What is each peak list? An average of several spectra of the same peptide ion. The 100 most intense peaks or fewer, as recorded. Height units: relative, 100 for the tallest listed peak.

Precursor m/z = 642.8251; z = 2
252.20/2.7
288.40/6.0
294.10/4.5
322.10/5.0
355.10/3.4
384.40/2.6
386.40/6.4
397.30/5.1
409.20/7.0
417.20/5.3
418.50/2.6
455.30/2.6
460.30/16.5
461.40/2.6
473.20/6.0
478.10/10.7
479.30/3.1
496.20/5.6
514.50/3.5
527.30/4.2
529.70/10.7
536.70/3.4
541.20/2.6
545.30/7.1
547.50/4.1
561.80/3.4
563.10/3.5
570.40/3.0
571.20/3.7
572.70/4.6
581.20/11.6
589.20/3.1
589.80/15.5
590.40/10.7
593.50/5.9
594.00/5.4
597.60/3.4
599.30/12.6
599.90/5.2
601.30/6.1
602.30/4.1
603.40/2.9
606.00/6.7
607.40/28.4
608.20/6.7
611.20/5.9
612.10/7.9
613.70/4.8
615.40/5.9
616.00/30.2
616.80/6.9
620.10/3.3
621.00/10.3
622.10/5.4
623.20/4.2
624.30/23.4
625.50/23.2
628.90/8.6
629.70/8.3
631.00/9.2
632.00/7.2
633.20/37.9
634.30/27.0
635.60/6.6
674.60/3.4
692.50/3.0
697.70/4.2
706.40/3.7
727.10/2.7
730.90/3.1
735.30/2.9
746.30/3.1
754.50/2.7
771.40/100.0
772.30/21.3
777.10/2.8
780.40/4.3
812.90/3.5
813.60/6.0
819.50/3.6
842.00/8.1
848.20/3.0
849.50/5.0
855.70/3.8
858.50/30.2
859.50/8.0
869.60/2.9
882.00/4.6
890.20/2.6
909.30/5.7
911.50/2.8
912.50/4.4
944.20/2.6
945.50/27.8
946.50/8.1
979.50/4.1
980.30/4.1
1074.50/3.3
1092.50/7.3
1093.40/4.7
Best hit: EPISSPEQELR
Estimated confidence: 99%
Monoisotopic mass: 1283.6357 Da
Organism: Schizosaccharomyces pombe
Peak identities: b4-18 (409.20) | y3 (417.20) | b5-18 (496.20) | y9(2+) (529.70) | y4 (545.30) | b6 (611.20) | y6 (771.40) | y6 iso1 (772.30) | y7 (858.50) | y7 iso1 (859.50) | y8 (945.50) | y8 iso1 (946.50) | b9-18 (979.50) | b10-18 (1092.50)

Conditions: The sample comes from Schizosaccharomyces pombe. Spectra were acquired by CID fragmentation. Fragment masses are of low resolution, good to about 0.5 m/z.